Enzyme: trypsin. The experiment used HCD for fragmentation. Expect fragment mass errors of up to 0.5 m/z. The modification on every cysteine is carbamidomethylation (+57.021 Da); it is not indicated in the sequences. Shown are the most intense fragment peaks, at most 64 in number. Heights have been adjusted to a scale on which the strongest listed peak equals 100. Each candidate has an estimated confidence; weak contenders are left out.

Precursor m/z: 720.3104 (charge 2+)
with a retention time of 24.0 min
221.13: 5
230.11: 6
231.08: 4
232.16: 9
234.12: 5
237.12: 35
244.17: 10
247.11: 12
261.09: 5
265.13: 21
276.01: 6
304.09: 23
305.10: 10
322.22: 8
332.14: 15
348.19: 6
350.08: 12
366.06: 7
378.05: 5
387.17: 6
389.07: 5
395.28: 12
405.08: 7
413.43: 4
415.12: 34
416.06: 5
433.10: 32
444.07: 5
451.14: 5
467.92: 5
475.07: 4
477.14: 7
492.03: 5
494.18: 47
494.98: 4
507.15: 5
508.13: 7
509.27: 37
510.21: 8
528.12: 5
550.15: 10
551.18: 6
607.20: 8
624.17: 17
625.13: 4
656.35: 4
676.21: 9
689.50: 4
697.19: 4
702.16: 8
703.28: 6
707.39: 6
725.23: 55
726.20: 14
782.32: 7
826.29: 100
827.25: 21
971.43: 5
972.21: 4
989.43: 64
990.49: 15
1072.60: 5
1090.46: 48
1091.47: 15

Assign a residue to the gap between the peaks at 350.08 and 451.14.
Here the gap is 101.06, a match for threonine (T) with its residue mass of 101.05.

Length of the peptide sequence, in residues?
12 residues long.

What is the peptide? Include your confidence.
EGYTYTTDNYGR (0.99)

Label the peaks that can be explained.
  232.16 y2
  322.22 a3
  332.14 b3-H2O
  350.08 b3
  395.28 y3
  433.10 b4-H2O
  451.14 b4
  509.27 y4
  510.21 y4 iso1
  607.20 y5-NH3
  624.17 y5
  625.13 y5 iso1
  697.19 b6-H2O
  707.39 y6-H2O
  725.23 y6
  726.20 y6 iso1
  826.29 y7
  827.25 y7 iso1
  971.43 y8-H2O
  989.43 y8
  990.49 y8 iso1
  1090.46 y9
  1091.47 y9 iso1

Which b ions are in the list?
b3 and b4.

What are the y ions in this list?
y2, y3, y4, y5, y6, y7, y8 and y9.

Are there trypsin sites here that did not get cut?
No site was missed.